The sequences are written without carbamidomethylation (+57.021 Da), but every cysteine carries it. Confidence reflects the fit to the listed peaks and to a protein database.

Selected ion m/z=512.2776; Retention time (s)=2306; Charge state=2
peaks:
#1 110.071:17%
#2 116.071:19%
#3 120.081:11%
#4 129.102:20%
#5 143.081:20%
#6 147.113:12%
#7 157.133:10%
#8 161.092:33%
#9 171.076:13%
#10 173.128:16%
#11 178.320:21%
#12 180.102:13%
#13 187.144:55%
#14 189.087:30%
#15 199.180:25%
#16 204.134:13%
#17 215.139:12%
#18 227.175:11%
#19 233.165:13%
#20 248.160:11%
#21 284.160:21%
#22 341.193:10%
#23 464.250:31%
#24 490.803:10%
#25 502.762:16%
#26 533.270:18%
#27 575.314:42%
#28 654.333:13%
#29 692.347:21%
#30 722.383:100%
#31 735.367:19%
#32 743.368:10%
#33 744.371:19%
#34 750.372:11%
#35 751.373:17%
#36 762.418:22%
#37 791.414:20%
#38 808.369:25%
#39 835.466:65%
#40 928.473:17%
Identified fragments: 120.081 Imm-F, 129.102 y1-H2O, 147.113 y1, 161.092 a2, 171.076 b2-H2O, 189.087 b2, 248.160 y2, 284.160 b3-H2O, 575.314 y5, 722.383 y6, 835.466 y7
Proposed peptide: STLFNNVTK (99%)
Calculated monoisotopic mass: 1022.5397 Da
Cleavages seen: 5 of 8
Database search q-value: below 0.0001
Measured neutral mass: 1022.541 Da

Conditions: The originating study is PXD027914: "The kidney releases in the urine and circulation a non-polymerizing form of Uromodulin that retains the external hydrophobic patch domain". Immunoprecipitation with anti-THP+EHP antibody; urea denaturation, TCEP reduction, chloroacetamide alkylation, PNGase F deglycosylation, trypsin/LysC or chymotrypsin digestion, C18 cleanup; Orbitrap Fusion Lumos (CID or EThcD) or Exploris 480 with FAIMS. Recorded for this sample: organism: Homo sapiens; method: Orbitrap Fusion Lumos, trypsin digest, EThcD. For digestion, trypsin was used. Fragmentation used: HCD.